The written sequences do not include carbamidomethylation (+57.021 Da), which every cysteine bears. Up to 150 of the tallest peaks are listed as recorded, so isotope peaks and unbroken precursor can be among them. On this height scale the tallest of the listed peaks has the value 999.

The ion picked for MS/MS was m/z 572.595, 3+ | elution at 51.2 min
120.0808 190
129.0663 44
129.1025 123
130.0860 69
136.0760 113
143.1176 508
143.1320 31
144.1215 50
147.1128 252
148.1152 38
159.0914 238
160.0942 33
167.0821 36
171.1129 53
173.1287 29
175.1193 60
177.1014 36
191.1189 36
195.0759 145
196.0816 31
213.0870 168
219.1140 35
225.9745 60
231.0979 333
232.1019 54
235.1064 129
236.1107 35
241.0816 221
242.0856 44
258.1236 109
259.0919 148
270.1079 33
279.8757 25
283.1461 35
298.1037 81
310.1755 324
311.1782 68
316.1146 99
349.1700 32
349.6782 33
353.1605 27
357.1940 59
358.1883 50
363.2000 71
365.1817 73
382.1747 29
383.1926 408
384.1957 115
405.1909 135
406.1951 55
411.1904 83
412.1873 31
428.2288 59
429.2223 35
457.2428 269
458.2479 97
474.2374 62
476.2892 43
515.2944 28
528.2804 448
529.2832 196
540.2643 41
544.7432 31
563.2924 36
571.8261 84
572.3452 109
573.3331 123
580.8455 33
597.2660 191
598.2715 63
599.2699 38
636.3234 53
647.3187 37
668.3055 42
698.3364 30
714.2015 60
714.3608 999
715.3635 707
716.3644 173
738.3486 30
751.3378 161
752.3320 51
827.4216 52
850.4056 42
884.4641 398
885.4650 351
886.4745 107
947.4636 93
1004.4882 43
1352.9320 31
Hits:
1. DFTSNFGPVDCLSTR 0.90
Modified residues: only the fixed ones; Formula: C73H110N20O26S; Bonds covered: 8 of 14; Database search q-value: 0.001; Stretches of unproven order: D1-F6, S13-T14
Assigned peaks: Imm-F at 120.0808, y1 at 175.1193, a2 at 235.1064, a2 M+1 at 236.1107, y3 at 363.2000, y8 2+ at 474.2374, y4 at 476.2892, y5 at 636.3234, y12-NH3 2+ at 668.3055, y6 at 751.3378, y7 at 850.4056, y8 at 947.4636, y9 at 1004.4882
Further peaks fit a co-eluting peptide: EEGIWAFYK (2+), giving y1 at 147.1128, b2 at 259.0919, y2 at 310.1755, b3 at 316.1146, y3 at 457.2428, y4 at 528.2804, y5 at 714.3608, y7 at 884.4641

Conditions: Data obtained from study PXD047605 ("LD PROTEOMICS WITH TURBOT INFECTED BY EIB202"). Sample: Scophthalmus maximus. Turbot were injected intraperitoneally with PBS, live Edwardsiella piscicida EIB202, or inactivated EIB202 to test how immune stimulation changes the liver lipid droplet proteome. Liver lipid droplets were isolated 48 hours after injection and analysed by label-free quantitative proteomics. Proteins were proteolysed with trypsin. Spectra from Q Exactive HF, fragmentation method HCD.